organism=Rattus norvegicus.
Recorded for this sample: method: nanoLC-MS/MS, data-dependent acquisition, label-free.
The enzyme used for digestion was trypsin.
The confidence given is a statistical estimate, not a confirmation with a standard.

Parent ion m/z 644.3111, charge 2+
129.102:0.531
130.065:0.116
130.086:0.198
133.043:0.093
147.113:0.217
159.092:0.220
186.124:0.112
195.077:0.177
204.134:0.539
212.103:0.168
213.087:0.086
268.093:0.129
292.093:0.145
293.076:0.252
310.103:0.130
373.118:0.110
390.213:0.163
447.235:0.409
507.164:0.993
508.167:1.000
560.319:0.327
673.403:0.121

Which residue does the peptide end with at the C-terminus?
Lysine, K.

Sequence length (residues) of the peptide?
The peptide is 11 residues long.

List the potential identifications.
NPDC[Carbamidomethyl]QILGWGK
Chance of being right: 99%

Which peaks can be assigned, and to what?
204.13 [y(2)+]; 129.10 [y(1)-H2O+]; 447.24 [y(4)+]; 560.32 [y(5)+]; 159.09 [immonium W]; 147.11 [y(1)+]; 130.09 [y(1)-NH3+]; 195.08 [b(2)-NH3+]; 212.10 [b(2)+]; 390.21 [y(3)+]; 310.10 [b(3)-NH3+]; 673.40 [y(6)+]; 186.12 [y(2)-H2O+]; 373.12 [internal-PDC[Carbamidomethyl]]; 133.04 [immonium C(cam)]; 213.09 [internal-PD]